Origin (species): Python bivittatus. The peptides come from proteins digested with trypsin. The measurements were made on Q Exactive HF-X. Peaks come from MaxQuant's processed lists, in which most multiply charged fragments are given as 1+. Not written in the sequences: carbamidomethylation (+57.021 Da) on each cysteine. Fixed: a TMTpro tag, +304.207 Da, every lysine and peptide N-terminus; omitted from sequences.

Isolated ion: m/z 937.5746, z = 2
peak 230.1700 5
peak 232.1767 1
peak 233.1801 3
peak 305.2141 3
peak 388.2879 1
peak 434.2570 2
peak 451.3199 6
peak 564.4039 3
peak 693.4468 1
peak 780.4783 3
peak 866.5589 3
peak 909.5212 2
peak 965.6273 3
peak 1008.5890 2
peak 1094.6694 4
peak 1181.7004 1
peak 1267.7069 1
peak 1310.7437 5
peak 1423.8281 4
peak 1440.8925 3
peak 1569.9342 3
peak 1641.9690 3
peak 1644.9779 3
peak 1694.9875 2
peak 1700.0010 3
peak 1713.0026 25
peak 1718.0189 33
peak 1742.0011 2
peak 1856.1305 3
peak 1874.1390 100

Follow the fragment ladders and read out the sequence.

The neutral mass of the precursor (m/z 937.5746, 2+) is 1873.135 Da.

y fragments, read from the C-terminus, starting with one water and one proton (19.018):
y1 451.3199: +432.3021 = K(+304.21)
y2 564.4039: +113.0840 = L/I
y3 693.4468: +129.0429 = E
y4 780.4783: +87.0315 = S
y5 909.5212: +129.0429 = E
y6 1008.5890: +99.0678 = V
y7 1440.8925: +432.3035 = K(+304.21)
Subtract the last y ion from the whole peptide (MH+): 433.25 = E with the terminal +304.21

The b series is read from the N-terminus and starts from a proton (1.007):
b1 434.2570: +433.2497 = E with the terminal +304.21
b2 866.5589: +432.3019 = K(+304.21)
b3 965.6273: +99.0684 = V
b4 1094.6694: +129.0421 = E
b5 1181.7004: +87.0310 = S
b6 1310.7437: +129.0433 = E
b7 1423.8281: +113.0844 = L/I
From the last b ion up to MH+ less water: 432.30 = K(+304.21)

The peptide assignment is EKVESELK, for which the calculated mass is 1873.134 Da. The ladders do not distinguish L from I.

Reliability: 0.99
Matched peaks: 451.3199 (y1); 564.4039 (y2); 693.4468 (y3); 780.4783 (y4); 909.5212 (y5); 1008.5890 (y6); 1440.8925 (y7); 434.2570 (b1); 866.5589 (b2); 965.6273 (b3); 1094.6694 (b4); 1181.7004 (b5); 1310.7437 (b6); 1423.8281 (b7); 1874.1390 (precursor); 305.2141 (cleaved tag)